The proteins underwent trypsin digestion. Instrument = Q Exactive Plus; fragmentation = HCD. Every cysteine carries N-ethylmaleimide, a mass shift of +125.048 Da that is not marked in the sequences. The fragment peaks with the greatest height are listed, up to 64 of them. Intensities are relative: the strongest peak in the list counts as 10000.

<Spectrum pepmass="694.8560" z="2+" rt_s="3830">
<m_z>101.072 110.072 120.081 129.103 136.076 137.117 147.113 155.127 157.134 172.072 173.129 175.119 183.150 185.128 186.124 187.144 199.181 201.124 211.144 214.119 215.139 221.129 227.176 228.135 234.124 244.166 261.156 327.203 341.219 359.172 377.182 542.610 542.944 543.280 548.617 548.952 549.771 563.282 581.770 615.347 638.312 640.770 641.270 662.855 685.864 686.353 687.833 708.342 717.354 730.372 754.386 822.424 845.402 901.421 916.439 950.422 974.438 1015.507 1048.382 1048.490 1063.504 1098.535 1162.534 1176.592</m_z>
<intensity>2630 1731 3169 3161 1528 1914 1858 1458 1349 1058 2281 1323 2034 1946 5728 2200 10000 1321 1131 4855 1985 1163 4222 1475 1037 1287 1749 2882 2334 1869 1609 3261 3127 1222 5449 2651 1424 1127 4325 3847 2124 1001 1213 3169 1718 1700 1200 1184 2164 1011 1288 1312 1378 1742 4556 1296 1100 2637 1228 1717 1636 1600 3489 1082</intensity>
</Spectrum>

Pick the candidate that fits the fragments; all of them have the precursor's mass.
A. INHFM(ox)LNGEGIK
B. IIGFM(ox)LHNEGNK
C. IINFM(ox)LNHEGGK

Final answer: C, IINFM(ox)LNHEGGK. The b and y ions that match come to 3 for A, 6 for B and 10 for C.

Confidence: 0.99
Peak assignments: 110.072 -> Imm-H | 120.081 -> Imm-F | 129.103 -> y1-18 | 147.113 -> y1 | 186.124 -> y2-18 | 199.181 -> a2 | 227.176 -> b2 | 261.156 -> y3 | 341.219 -> b3 | 549.771 -> y10-64(2+) | 581.770 -> y10(2+) | 638.312 -> y11(2+) | 662.855 -> p-64(2+) | 754.386 -> y7 | 901.421 -> y8 | 1048.490 -> y9 | 1098.535 -> y10-64 | 1162.534 -> y10